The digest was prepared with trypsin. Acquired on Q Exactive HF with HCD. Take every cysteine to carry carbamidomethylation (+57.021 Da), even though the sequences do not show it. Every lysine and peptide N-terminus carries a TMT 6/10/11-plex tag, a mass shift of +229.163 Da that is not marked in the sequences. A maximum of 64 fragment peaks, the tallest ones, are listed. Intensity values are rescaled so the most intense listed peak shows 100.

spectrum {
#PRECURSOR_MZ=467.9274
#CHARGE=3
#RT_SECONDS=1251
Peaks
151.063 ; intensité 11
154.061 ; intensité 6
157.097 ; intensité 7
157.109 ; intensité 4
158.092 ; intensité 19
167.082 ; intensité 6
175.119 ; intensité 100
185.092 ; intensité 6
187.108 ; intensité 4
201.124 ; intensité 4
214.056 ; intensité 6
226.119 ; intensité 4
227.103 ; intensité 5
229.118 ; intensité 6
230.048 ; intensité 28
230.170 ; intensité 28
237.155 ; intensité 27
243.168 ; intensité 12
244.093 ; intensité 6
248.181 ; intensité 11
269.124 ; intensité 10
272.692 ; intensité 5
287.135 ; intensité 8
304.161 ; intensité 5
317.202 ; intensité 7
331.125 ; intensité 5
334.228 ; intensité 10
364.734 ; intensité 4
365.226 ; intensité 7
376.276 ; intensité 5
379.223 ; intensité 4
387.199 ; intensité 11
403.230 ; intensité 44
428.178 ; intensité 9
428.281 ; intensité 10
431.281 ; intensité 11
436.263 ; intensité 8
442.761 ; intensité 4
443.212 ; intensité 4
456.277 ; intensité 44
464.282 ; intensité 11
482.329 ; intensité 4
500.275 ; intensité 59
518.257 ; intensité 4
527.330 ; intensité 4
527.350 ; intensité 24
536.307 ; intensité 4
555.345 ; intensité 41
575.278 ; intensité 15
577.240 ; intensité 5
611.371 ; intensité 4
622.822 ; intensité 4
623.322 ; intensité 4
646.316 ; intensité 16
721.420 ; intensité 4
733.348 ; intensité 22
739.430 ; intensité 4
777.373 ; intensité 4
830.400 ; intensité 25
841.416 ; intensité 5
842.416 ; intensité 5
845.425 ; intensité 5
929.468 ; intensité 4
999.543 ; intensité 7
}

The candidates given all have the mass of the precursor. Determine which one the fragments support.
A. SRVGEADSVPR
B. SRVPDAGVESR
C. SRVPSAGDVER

SRVPSAGDVER, choice C.

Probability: 0.99
Fragment matches:
y1 +R	175.119
y2 +E	304.161
y3 +V	403.230
y4 +D	518.257
y5 +G	575.278
y6 +A	646.316
y7 +S	733.348
y8 +P	830.400
y9 +V	929.468
b1 +S	317.202
b2^2 +R	237.155
b7^2	442.761
b8 +D	999.543
b8^2	500.275
y1-H2O	157.109
y1-NH3	158.092
y2-NH3	287.135
b2-NH3	456.277
b3-NH3	555.345
b5-NH3	739.430
internal-PS-CO	157.097
internal-PS-H2O	167.082
internal-PS	185.092
internal-VE-CO	201.124
internal-VE	229.118
internal-AGD	244.093
internal-SAGD	331.125
internal-PSAGD	428.178
whole tag	230.170